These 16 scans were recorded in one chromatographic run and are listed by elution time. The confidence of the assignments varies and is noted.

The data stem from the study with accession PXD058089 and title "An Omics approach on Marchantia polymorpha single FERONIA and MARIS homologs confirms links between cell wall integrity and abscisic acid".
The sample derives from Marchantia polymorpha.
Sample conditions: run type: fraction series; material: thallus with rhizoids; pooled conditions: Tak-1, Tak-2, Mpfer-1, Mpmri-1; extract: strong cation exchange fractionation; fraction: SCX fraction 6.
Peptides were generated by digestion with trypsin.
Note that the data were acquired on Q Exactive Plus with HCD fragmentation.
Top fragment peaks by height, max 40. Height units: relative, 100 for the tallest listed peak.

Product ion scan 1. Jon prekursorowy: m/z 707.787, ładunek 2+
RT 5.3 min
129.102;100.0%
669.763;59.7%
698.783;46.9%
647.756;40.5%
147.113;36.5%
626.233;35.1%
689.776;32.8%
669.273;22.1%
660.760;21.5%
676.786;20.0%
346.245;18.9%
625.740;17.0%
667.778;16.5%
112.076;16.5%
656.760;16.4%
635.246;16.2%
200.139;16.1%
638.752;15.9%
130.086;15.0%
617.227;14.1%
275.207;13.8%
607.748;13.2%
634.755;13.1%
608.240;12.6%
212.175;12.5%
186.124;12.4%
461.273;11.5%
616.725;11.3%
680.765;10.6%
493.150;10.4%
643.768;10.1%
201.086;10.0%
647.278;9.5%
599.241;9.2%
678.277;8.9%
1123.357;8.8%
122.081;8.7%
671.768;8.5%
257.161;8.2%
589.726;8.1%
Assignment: EAAGKEDAEDAKK and an iron(III) ion in place of three protons (+52.911 Da), position not fixed by the fragments
Conf.: 40%
Peak annotations: 129.102: y1-H2O | 698.783: parent-H2O++ | 147.113: y1 | 346.245: y3 | 130.086: y1-NH3 | 275.207: y2 | 607.748: y11++ | 634.755: y12-NH3++ | 461.273: y4 | 201.086: b2 | 599.241: y11-NH3++ | 257.161: internal AGK

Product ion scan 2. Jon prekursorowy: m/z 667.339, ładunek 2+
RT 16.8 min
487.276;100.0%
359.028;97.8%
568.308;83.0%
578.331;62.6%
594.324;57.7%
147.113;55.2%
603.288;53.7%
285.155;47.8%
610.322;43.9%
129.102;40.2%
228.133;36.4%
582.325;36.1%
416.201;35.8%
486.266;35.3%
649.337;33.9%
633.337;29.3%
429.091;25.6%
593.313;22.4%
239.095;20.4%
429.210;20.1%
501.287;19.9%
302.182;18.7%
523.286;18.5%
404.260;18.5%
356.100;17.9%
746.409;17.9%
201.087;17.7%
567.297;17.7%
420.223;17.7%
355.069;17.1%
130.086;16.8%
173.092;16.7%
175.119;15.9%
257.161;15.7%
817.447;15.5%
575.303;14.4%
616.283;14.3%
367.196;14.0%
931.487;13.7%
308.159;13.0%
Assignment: AETTNALNN[+0.9840]TKR
Conf.: 80%
Also possible: AETTNALN[+0.9840]NTKR (10%)
Peak annotations for the first candidate: 633.337: y5 | 501.287: y4-H2O | 404.260: y3 | 746.409: y6 | 201.087: b2 | 567.297: y10++ | 173.092: a2 | 175.119: y1 | 817.447: y7 | 931.487: y8

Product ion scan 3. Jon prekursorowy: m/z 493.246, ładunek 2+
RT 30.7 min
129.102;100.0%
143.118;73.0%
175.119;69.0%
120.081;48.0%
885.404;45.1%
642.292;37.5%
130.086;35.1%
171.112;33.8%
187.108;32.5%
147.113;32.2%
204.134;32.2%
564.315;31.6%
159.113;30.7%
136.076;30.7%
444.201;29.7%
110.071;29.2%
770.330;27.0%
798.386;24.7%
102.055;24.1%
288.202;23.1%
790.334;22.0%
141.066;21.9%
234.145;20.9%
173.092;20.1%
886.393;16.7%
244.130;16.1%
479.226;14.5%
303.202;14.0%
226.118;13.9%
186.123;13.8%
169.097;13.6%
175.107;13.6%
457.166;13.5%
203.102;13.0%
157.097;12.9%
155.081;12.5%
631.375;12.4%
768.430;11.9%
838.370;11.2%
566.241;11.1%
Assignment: VSGVYGGMSK isolated at M+1
Conf.: 99%
Peak annotations: 129.102: y1-H2O | 885.404: y9 | 642.292: y6 | 130.086: y1-NH3 | 187.108: b2 | 147.113: y1 | 159.113: a2 | 136.076: Imm-Y | 798.386: y8 | 234.145: y2 | 244.130: b3 | 479.226: y5 | 226.118: b3-H2O | 169.097: b2-H2O | 838.370: b9

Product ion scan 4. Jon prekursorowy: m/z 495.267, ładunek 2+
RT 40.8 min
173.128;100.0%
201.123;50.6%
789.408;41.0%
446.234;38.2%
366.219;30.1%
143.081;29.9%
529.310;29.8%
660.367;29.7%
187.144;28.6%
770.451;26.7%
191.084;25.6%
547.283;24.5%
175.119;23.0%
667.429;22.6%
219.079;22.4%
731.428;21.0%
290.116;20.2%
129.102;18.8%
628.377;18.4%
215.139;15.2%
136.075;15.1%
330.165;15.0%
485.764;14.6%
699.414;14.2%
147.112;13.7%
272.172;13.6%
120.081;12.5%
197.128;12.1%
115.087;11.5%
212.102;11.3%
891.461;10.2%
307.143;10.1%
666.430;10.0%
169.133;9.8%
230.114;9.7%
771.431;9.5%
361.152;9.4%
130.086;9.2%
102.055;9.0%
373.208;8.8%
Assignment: SMAAVSVAPR isolated at M+1
Conf.: 99%
Peak annotations: 529.310: y5 | 770.451: y8 | 191.084: a2 | 175.119: y1 | 219.079: b2 | 290.116: b3 | 628.377: y6 | 485.764: parent-H2O++ | 699.414: y7 | 272.172: y2 | 361.152: b4

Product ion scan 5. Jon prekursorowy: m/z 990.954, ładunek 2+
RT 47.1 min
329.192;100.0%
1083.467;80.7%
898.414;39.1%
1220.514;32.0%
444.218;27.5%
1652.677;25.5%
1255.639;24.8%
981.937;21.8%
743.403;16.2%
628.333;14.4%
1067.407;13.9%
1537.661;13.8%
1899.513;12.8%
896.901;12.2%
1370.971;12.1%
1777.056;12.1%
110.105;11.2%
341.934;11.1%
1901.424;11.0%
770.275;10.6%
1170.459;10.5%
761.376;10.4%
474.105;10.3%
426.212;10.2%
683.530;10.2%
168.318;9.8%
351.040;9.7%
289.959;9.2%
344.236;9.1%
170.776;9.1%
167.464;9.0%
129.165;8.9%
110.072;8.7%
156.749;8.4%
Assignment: STETGTAIHPTYYDN[+0.9840]GPR
Conf.: 80%
Peak annotations: 329.192: y3 | 1083.467: y9 | 898.414: b9 | 1220.514: y10 | 444.218: y4 | 1652.677: b15 | 981.937: parent-H2O++ | 1537.661: b14 | 896.901: y16++ | 761.376: b8 | 110.072: Imm-H

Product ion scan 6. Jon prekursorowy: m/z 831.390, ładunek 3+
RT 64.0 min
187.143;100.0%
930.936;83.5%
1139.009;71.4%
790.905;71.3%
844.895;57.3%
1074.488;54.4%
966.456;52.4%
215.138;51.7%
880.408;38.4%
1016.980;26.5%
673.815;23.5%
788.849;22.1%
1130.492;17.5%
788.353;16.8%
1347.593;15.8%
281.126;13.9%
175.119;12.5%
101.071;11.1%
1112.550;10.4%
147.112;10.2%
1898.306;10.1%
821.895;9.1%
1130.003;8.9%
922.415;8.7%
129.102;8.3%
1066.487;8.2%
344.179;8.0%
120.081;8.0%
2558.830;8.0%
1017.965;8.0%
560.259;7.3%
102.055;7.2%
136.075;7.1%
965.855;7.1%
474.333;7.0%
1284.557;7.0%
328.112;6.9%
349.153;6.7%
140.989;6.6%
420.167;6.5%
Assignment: TLEDTATALNDSAAETSREENPR isolated at M+1
Conf.: 90%
Peak annotations: 187.143: a2 | 930.936: y17++ | 1139.009: y21++ | 844.895: y15++ | 1074.488: y20++ | 966.456: y18++ | 215.138: b2 | 880.408: y16++ | 1016.980: y19++ | 673.815: y12++ | 788.849: y14++ 13C | 1130.492: y21-NH3++ | 788.353: y14++ | 175.119: y1 | 1130.003: y21-H2O++ | 922.415: y17-NH3++ | 344.179: b3 | 560.259: b5 | 102.055: Imm-E

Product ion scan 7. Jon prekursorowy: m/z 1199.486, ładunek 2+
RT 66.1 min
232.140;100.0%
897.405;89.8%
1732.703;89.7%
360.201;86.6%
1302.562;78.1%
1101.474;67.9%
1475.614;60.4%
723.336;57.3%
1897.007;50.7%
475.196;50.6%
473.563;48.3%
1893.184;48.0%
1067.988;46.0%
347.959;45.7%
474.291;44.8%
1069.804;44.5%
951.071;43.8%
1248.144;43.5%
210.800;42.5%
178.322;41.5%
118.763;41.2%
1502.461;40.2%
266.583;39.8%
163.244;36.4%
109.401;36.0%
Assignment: SSGGGFGDGGGSGDGGSGFSSSFEQGR isolated at M+1
Conf.: 60%
Peak annotations: 232.140: y2 | 897.405: y8 | 1732.703: y19 | 360.201: y3 | 1302.562: y13 | 723.336: y6 | 475.196: b6-H2O

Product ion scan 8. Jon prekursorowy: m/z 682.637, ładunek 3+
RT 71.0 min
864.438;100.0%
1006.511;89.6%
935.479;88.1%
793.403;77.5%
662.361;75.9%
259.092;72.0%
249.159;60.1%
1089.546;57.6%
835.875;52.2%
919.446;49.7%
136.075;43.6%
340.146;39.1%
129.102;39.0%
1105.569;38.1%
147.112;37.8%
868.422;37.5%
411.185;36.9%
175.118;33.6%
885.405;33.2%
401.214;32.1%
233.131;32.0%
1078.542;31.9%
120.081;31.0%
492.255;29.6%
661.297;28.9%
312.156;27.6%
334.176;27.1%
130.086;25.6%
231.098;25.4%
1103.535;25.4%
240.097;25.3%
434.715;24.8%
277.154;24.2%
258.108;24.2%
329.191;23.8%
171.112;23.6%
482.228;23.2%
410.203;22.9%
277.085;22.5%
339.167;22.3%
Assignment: M[+15.9949]EVTMDRYEN[+0.9840]DWNVVK
Conf.: 30%
Also possible: M[+15.9949]EVTMDRYENDWN[+0.9840]VVK (25%)
Peak annotations for the first candidate: 835.875: y13++ | 136.075: Imm-Y | 129.102: y1-H2O | 147.112: y1 | 885.405: y14++ | 312.156: b3-CH4SO | 130.086: y1-NH3 | 277.085: b2

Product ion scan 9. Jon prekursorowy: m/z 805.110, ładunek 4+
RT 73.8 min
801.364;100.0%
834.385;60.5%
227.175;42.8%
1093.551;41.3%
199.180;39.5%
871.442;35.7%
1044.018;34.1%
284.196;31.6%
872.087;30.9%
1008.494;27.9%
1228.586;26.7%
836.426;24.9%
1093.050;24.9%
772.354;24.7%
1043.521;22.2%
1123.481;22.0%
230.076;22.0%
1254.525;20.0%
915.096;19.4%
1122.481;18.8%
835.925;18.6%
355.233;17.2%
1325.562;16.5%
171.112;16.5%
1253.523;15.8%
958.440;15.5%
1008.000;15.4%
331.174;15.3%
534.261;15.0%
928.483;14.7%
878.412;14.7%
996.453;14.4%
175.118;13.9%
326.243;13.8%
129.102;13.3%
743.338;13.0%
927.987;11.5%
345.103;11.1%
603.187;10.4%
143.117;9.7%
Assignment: NDDEELVSSTAGLSLDSDRYSGEDSENRR isolated at M+1
Conf.: 90%
Peak annotations: 801.364: y22+++ | 834.385: y23+++ | 872.087: y24+++ | 772.354: y21+++ | 230.076: b2 | 915.096: y25+++ | 331.174: y5++ | 996.453: y27+++ | 175.118: y1 | 743.338: y20+++ | 345.103: b3 | 603.187: b5

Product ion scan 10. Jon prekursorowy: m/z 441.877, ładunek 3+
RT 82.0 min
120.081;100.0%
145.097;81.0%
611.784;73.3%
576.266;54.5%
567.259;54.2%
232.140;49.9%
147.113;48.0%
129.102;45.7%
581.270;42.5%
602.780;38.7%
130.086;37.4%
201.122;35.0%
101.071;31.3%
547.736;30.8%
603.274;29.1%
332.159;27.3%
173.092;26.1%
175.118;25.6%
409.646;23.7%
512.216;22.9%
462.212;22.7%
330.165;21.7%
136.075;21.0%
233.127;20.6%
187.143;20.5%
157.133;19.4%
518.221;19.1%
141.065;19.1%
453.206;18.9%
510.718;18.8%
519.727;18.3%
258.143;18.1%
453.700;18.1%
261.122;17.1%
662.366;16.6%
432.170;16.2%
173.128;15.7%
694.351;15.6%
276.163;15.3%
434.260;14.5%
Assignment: TALDSYEFLVK, carrying a calcium ion in place of two protons (+37.947 Da) at an undetermined site
Conf.: 90%
Peak annotations: 120.081: Imm-F | 145.097: a2 | 611.784: y10++ | 576.266: y9++ | 567.259: y9-H2O++ | 147.113: y1 | 129.102: y1-H2O | 602.780: y10-H2O++ | 130.086: y1-NH3 | 603.274: y10-NH3++ | 173.092: b2 | 462.212: y7++ | 136.075: Imm-Y | 453.206: y7-H2O++ | 510.718: y8-H2O++ | 519.727: y8++ | 453.700: y7-NH3++

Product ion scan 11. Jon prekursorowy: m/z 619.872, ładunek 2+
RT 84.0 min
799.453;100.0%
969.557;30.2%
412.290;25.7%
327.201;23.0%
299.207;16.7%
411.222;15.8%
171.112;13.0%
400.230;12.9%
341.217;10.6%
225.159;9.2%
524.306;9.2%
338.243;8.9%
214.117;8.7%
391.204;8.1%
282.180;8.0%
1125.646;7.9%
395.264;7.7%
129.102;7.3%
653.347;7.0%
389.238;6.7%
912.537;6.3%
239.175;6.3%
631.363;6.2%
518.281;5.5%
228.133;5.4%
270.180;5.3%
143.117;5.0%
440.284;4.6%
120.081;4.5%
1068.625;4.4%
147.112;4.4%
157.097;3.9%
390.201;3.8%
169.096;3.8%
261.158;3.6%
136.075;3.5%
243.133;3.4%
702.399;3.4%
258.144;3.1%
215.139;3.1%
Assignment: LGVGLPALEIEK
Conf.: 99%
Peak annotations: 799.453: y7 | 969.557: y9 | 412.290: a5 | 327.201: b4 | 299.207: a4 | 411.222: internal PALE | 171.112: b2 | 400.230: y7++ | 524.306: internal PALEI | 214.117: internal GVG | 282.180: internal LPA | 1125.646: y11 | 395.264: internal LPAL | 129.102: y1-H2O | 653.347: internal PALEIE | 389.238: y3 | 912.537: y8 | 631.363: y5 | 518.281: y4 | 270.180: b3 | 143.117: a2 | 440.284: b5 | 1068.625: y10 | 147.112: y1 | 157.097: internal GV | 169.096: internal PA | 243.133: internal LE | 702.399: y6 | 258.144: y2-H2O | 215.139: internal LE-CO

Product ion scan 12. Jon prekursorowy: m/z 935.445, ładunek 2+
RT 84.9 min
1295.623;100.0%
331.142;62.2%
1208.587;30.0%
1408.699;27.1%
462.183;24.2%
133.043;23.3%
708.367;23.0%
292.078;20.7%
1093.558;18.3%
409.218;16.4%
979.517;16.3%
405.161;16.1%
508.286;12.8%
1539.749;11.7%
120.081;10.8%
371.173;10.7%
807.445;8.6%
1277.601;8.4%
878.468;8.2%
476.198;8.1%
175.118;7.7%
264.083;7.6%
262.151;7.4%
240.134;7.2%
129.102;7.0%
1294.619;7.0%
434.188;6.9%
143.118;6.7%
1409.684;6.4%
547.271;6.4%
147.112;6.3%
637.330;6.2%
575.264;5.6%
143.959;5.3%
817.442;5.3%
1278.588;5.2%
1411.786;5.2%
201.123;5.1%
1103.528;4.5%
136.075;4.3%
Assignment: AVC[+57.0215]MISN[+0.9840]NTAVAEVFSR
Conf.: 95%
Peak annotations: 1295.623: y12 | 331.142: b3 | 1208.587: y11 | 1408.699: y13 | 462.183: b4 | 133.043: Imm-C(cam) | 708.367: y6 | 292.078: internal C[+57.0215]M | 1093.558: y10 | 409.218: y3 | 979.517: y9 | 405.161: internal C[+57.0215]MI | 508.286: y4 | 1539.749: y14 | 120.081: Imm-F | 1277.601: y12-H2O | 878.468: y8 | 175.118: y1 | 264.083: internal C[+57.0215]M-CO | 262.151: y2 | 434.188: a4 | 143.118: a2 | 547.271: a5 | 637.330: y5 | 575.264: b5 | 1278.588: y12-NH3 | 201.123: internal IS

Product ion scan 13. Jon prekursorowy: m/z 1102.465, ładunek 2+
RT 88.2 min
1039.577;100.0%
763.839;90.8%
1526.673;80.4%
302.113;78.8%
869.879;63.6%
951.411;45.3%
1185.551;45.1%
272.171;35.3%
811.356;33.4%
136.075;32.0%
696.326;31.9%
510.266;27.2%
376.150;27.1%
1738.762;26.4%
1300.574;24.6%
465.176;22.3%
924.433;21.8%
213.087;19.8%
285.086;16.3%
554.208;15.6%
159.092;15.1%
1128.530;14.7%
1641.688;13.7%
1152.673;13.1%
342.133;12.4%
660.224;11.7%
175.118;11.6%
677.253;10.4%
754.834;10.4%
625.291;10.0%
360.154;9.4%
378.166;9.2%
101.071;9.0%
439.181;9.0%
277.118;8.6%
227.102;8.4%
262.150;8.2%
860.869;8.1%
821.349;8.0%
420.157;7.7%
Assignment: WDYPDPEDGGFIDADTFSR isolated at M+1
Conf.: 99%
Peak annotations: 763.839: y14++ | 1526.673: y14 | 302.113: b2 | 869.879: y16++ | 951.411: y17++ | 1185.551: y11 | 811.356: y7 | 136.075: Imm-Y | 696.326: y6 | 510.266: y4 | 376.150: internal DYP | 1738.762: y16 | 1300.574: y12 | 465.176: b3 | 924.433: y8 | 213.087: internal PD | 554.208: internal PDPED | 159.092: Imm-W | 1128.530: y10 | 1641.688: y15 | 175.118: y1 | 677.253: b5 | 754.834: y14-H2O++ | 625.291: y5 | 439.181: internal PDPE | 227.102: internal PE | 262.150: y2 | 860.869: y16-H2O++ | 821.349: y15++

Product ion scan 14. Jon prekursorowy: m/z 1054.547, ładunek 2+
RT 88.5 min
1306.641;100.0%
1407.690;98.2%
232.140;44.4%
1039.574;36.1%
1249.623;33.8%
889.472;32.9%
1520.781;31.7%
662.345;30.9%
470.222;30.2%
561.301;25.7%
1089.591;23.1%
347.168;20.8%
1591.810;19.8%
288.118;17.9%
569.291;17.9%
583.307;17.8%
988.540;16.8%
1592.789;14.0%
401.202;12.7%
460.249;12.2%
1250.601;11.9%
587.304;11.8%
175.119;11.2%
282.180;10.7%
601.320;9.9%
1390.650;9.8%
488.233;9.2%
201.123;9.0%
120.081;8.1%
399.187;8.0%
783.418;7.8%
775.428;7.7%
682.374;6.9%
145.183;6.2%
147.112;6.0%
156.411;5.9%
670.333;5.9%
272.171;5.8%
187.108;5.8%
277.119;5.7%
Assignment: VSLSEALTGC[+57.0215]TVNLTTLDGR isolated at M+1
Conf.: 90%
Peak annotations: 1306.641: y12 | 1407.690: y13 | 232.140: y2 | 1249.623: y11 | 889.472: y8 | 1520.781: y14 | 662.345: y6 | 561.301: y5 | 1089.591: y10 | 347.168: y3 | 1591.810: y15 | 288.118: internal SEA | 569.291: b6-H2O | 988.540: y9 | 401.202: internal LSEA | 460.249: y4 | 587.304: b6 | 175.119: y1 | 282.180: b3-H2O | 1390.650: y13-NH3 | 201.123: internal SL | 783.418: b8-H2O | 775.428: y7 | 682.374: b7-H2O | 187.108: b2

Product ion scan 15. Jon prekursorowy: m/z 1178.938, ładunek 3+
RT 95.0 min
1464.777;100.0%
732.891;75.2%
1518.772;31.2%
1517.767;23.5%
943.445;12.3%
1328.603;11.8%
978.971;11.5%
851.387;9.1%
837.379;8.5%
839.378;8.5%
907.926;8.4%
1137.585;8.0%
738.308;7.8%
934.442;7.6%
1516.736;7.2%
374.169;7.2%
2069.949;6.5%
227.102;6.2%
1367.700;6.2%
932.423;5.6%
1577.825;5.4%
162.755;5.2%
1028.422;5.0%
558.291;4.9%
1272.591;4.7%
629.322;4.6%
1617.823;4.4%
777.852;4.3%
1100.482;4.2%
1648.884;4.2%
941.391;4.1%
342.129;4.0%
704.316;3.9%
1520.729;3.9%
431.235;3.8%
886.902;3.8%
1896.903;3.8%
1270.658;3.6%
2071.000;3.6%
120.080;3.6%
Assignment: ATSHPPPPAEDIDPEFLAALPPDIQAEVLAQQR isolated at M+1
Conf.: 90%
Peak annotations: 1464.777: y13 | 732.891: y13++ | 943.445: b18++ | 1328.603: b13 | 978.971: b19++ | 851.387: b16++ | 907.926: b17++ | 934.442: b18-H2O++ | 1516.736: b29++ | 374.169: internal PEF | 227.102: internal PE | 1367.700: y12 | 1577.825: y14 | 558.291: internal PEFLA | 629.322: internal PEFLAA | 777.852: b15++ | 1100.482: b11 | 1648.884: y15 | 342.129: internal DPE | 704.316: b14-H2O++ | 431.235: y3 | 1270.658: y11 | 120.080: Imm-F

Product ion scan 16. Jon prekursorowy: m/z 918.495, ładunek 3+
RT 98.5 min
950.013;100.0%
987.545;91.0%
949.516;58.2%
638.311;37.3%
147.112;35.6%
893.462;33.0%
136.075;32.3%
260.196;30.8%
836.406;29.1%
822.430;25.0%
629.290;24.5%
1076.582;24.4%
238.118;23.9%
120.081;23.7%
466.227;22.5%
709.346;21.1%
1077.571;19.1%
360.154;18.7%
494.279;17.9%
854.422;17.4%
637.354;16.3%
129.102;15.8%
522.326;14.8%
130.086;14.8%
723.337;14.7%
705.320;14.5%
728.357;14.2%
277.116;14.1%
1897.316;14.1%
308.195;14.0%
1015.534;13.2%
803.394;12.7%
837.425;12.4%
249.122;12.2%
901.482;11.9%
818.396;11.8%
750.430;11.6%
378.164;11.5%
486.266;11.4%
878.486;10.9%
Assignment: FETLSYLPPLSQDALAKQIDYVIK isolated at M+1
Conf.: 85%
Peak annotations: 638.311: internal PPLSQD | 147.112: y1 | 136.075: Imm-Y | 260.196: y2 | 836.406: b7-H2O | 120.081: Imm-F | 360.154: b3-H2O | 854.422: b7 | 637.354: y5 | 129.102: y1-H2O | 522.326: y4 | 130.086: y1-NH3 | 723.337: b6-H2O | 277.116: b2 | 308.195: internal LPP | 249.122: a2 | 750.430: y6 | 378.164: b3 | 878.486: y7